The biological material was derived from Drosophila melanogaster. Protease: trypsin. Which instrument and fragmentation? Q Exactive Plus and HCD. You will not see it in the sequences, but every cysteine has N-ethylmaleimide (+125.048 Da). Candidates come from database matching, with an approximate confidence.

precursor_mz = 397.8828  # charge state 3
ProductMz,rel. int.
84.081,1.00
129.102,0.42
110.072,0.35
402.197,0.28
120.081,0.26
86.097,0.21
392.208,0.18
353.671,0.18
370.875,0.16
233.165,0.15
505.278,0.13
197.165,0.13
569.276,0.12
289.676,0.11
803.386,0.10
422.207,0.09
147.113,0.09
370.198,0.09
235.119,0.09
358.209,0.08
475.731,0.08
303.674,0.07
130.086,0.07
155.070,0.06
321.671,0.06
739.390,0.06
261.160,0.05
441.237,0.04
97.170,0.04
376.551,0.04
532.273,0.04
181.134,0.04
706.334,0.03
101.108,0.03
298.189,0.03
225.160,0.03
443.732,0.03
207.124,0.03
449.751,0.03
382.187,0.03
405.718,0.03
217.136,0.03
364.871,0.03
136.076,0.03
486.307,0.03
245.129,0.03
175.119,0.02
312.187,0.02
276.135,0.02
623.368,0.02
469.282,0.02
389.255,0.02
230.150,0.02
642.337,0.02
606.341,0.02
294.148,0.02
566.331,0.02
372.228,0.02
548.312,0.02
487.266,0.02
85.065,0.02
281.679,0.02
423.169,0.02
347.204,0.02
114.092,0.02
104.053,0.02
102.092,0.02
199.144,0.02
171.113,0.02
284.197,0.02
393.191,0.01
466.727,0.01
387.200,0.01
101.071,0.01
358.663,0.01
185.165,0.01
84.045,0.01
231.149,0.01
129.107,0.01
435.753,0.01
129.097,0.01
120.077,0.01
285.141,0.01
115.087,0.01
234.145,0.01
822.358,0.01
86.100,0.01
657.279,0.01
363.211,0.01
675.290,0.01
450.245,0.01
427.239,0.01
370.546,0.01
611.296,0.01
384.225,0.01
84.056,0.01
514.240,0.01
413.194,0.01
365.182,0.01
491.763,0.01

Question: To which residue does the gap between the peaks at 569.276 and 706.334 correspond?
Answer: The residue matching the gap of 137.058 is histidine (H), residue mass 137.059.

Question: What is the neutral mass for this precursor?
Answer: 1190.627 Da [(m/z − 1.00728) × 3].

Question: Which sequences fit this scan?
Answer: KIFPHFGAM[+15.9949]K
Conf.: confident, 99%

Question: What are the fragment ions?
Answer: [(147.113, "y1"), (294.148, "y2"), (365.182, "y3"), (422.207, "y4"), (569.276, "y5"), (285.141, "y5++"), (706.334, "y6"), (353.671, "y6++"), (803.386, "y7"), (402.197, "y7++"), (475.731, "y8++"), (532.273, "y9++"), (389.255, "b3"), (486.307, "b4"), (623.368, "b5"), (312.187, "b5++"), (449.751, "b8++"), (129.102, "y1-H2O"), (130.086, "y1-NH3"), (230.150, "y2-CH4SO"), (276.135, "y2-H2O"), (358.209, "y4-CH4SO"), (505.278, "y5-CH4SO"), (642.337, "y6-CH4SO"), (321.671, "y6-CH4SO++"), (739.390, "y7-CH4SO"), (370.198, "y7-CH4SO++"), (443.732, "y8-CH4SO++"), (225.160, "b2-NH3"), (372.228, "b3-NH3"), (469.282, "b4-NH3"), (606.341, "b5-NH3"), (303.674, "b5-NH3++"), (405.718, "b7-NH3++"), (441.237, "b8-NH3++"), (101.108, "a1"), (376.551, "precursor-CH4SO+++"), (392.208, "precursor-NH3+++"), (207.124, "int(PH-CO)"), (217.136, "int(FP-CO)"), (233.165, "int(IF-CO)"), (235.119, "int(PH)"), (245.129, "int(FP)"), (261.160, "int(IF)"), (382.187, "int(FPH)"), (413.194, "int(HFGA)"), (423.169, "int(FGAM[+15.9949])"), (657.279, "int(PHFGAM[+15.9949])"), (84.081, "imm(K-NH3)"), (86.097, "imm(L/I)"), (104.053, "imm(M)"), (110.072, "imm(H)"), (120.081, "imm(F)")]

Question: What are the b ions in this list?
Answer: b3, b4, b5 and b8.

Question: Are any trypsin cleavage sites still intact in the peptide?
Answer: After K1; 1 in total.

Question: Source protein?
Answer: LD15904p (pzg, Q9VP57), residues 273 to 282.